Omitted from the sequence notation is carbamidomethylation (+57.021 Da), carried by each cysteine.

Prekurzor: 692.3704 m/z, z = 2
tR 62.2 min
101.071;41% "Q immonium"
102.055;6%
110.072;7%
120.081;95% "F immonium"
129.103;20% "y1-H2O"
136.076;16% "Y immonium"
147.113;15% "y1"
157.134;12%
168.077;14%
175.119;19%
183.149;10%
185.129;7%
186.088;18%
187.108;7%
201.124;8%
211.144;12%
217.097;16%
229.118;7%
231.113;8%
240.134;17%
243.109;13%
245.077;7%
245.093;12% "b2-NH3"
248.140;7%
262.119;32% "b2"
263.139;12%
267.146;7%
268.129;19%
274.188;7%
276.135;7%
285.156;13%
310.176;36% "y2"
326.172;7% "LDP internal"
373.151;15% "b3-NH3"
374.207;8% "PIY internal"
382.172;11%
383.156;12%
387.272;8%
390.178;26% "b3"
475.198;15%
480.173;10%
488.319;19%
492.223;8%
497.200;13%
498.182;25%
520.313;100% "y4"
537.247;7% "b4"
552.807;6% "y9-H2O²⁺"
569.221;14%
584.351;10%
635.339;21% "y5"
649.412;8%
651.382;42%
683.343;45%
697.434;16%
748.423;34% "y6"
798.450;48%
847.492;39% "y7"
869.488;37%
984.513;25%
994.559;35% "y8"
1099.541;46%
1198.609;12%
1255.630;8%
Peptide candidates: {"FNQFVLDPIYK": 0.99}
Formula: C68H98N14O17
Precursor error: +2.0 ppm
Intensity explained: 45%
Cleavages seen: 8 of 10
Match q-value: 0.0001
Protein match: Translation elongation factor 2-like (LOC116294198, A0A6P8HY58)
Location: 272-282
Cleavage: one end was not made by the enzyme
Residues whose order the peaks leave open: F1-N2, P8-I9

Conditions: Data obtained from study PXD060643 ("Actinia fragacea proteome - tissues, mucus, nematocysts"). Species of origin: Actinia fragacea. Recorded for this sample: extract: SDT buffer protein extract, trypsin digest. Enzyme: trypsin. Spectra were acquired by HCD fragmentation; the instrument was Q Exactive HF.